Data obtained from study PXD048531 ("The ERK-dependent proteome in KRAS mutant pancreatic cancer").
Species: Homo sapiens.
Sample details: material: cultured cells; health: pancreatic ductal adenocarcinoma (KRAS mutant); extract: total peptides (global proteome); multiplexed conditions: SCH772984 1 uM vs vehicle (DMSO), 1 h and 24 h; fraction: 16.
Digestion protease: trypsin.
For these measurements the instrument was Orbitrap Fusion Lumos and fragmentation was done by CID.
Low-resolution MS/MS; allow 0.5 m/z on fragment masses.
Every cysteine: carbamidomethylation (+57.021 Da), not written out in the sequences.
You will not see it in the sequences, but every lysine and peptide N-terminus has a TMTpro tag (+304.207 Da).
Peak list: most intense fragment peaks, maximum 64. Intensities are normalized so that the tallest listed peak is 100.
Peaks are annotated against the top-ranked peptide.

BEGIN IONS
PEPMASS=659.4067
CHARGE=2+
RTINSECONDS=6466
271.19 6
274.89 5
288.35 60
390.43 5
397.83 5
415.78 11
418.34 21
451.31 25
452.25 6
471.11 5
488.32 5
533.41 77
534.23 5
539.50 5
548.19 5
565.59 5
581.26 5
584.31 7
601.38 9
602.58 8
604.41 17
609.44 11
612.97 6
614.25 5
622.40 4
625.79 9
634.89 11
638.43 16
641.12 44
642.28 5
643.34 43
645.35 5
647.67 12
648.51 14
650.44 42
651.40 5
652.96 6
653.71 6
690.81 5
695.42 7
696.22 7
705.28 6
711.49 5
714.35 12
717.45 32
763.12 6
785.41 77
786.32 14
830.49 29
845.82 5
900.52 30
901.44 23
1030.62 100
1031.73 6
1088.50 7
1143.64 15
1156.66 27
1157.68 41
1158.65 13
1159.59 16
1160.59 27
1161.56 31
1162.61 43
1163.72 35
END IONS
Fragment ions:
288.35: y2 +LR
488.32: y4 +AE
601.38: y5 +L
714.35: y6 +L
785.41: y7 +A
900.52: y8 +D
418.34: b1 +L
533.41: b2 +D
604.41: b3 +A
717.45: b4 +L
830.49: b5 +L
1030.62: b7 +AE
1143.64: b8 +L
271.19: y2-NH3
584.31: y5-NH3
390.43: a1
650.44: precursor-H2O^2
534.23: b2+i
786.32: y7+i
1031.73: b7+i
Call: LDALLAELR [99%]
Mods: only the fixed ones
Calculated monoisotopic mass: 1316.7988 Da
Bond coverage: 7 of 8
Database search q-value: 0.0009
Protein match: Beta-1,3-galactosyltransferase 6 (B3GALT6, Q96L58)
Residues: 163-171
Protein's organism: Homo sapiens
Observed mass: 1316.799 Da
Order not shown by the fragments: A6-E7